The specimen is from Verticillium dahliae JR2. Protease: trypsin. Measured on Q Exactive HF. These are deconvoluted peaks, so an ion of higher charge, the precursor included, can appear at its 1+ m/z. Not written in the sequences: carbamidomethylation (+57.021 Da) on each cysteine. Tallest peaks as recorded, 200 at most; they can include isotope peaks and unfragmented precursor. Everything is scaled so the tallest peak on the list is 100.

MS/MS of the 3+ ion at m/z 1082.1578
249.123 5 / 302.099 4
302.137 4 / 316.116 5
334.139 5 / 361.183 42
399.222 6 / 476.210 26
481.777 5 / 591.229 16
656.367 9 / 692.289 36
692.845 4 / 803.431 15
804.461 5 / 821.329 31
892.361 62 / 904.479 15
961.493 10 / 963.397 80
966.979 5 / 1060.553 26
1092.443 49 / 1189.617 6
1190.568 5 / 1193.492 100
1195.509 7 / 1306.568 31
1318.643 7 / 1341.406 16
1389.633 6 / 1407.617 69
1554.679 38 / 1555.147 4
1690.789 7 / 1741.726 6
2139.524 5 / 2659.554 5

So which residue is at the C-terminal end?
Arginine, R.

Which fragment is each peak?
y3 361.18
y4 476.21
y5 591.23
y6 692.29
y7 821.33
y8 892.36
y9 963.40
y10 1092.44
y11 1193.49
y12 1306.57
y13 1407.62
y14 1554.68
b4 399.22
b6 656.37
b7 803.43
b8 904.48
b9 961.49
b10 1060.55
b11 1189.62
b12 1318.64
b16 1690.79
y13-H2O 1389.63
internal FT 249.12
internal DGE 302.10
internal TEA 302.14
internal EAD 316.12
internal GEF 334.14

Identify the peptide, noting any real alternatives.
LGLDKEFTGVEEADGEFTLTEAAETDDGER 99%